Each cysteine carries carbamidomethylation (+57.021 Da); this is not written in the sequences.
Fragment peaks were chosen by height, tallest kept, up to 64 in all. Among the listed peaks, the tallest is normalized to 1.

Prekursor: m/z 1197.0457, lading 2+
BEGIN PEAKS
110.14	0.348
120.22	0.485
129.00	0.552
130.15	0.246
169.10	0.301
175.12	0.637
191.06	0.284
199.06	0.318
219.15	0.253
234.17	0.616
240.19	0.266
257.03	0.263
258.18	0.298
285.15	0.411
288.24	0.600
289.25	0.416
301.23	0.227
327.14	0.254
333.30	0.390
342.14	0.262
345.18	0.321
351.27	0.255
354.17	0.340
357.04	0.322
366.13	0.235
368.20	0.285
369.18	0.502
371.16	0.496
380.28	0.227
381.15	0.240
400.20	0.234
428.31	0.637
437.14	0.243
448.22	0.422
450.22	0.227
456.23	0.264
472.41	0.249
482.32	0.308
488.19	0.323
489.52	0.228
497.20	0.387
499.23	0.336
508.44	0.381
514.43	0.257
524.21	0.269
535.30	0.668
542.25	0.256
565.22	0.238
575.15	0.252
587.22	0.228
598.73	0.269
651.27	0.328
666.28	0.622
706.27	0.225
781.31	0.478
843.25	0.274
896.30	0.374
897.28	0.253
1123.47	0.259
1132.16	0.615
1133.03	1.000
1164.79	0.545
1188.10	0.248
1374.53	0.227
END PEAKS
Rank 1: AFSGSQQELALTTYDDMSDVSK, 99%
PTMs: none | Chemical formula: C101H157N25O40S | Theoretical neutral mass: 2392.0740 Da | Error: +1.2 ppm | Explained intensity: 29% | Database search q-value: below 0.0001 | Protein's organism: Salmonella phage | Neutral mass: 2392.077 Da
Fragment ions: [(234.17, "y2+ +SK"), (333.30, "y3+ +V"), (448.22, "y4+ +D"), (535.30, "y5+ +S"), (666.28, "y6+ +M"), (781.31, "y7+ +D"), (896.30, "y8+ +D"), (1374.53, "y12+"), (219.15, "b2+ +AF"), (450.22, "b5+ +SGS"), (706.27, "b7+ +QQ"), (129.00, "y1-H2O+"), (345.18, "b4-H2O+"), (191.06, "a2+"), (1188.10, "p-H2O++"), (120.22, "F immonium"), (897.28, "y8+ 13C")]

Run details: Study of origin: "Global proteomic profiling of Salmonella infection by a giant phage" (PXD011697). The sample was sourced from Salmonella phage SPN3US. Conditions of this sample: material: cells; medium: M9CA medium with glucose. Protease for the digest: trypsin. Instrument = Orbitrap Fusion Lumos. Fragments were measured at unit resolution, so match them within 0.5 m/z.